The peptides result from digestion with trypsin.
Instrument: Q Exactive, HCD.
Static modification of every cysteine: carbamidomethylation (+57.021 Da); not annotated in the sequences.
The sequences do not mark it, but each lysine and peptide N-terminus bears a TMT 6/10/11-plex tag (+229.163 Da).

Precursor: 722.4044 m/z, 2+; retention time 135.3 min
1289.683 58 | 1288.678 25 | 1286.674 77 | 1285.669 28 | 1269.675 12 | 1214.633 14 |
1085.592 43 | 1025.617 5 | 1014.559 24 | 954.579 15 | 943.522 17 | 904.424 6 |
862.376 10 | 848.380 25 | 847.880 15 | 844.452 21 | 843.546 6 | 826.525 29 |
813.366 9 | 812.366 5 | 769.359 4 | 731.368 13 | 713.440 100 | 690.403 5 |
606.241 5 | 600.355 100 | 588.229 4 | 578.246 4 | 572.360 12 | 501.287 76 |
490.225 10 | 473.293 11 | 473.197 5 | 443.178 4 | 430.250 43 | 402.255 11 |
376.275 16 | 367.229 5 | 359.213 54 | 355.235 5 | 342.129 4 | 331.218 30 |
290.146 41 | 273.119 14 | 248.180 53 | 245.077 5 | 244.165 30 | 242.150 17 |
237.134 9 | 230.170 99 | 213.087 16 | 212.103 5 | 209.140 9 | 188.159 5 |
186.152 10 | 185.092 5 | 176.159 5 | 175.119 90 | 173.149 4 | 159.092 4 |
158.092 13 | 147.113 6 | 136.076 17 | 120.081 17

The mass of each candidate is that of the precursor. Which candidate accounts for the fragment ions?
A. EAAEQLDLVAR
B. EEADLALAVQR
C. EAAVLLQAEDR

(C)

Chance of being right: 99%
Peak identities: 600.355 b4; 713.440 b5; 230.170 whole tag; 175.119 y1; 501.287 b3; 359.213 b1; 1085.592 y10; 430.250 b2; 290.146 y2; 331.218 a1; 826.525 b6; 1014.559 y9; 844.452 y7; 242.150 internal-LQ; 943.522 y8; 954.579 b7; 273.119 y2-NH3; 158.092 y1-NH3; 731.368 y6; 572.360 a4; 473.293 a3; 402.255 a2; 490.225 y4; 245.077 internal-ED; 473.197 y4-NH3; 355.235 internal-LLQ; 1025.617 b8